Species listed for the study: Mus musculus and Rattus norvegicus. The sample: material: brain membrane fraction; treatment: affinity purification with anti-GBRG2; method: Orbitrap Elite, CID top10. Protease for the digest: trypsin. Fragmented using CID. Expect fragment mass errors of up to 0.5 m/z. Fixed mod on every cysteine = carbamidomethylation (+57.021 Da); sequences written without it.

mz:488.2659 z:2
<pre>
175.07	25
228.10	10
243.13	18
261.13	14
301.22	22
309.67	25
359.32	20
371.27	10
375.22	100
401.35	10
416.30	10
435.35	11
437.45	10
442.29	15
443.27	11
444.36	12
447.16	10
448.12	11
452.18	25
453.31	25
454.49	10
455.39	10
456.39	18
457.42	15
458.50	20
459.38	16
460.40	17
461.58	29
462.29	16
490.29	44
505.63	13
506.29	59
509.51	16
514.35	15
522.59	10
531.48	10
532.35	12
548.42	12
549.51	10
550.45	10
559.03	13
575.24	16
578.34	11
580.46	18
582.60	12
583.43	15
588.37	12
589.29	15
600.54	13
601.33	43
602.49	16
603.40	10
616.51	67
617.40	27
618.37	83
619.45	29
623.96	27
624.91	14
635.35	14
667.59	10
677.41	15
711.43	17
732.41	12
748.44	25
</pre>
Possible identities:
  K[Formyl]SNKDSLR (favoured)
  [Formyl]-KSNKDSLR (outside chance)
Observed mass: 974.517 Da
Fragment annotation (top candidate): 175.07 = y1; 375.22 = y3; 490.29 = y4; 601.33 = b5; 602.49 = b5 13C; 618.37 = y5; 619.45 = y5 13C; 732.41 = y6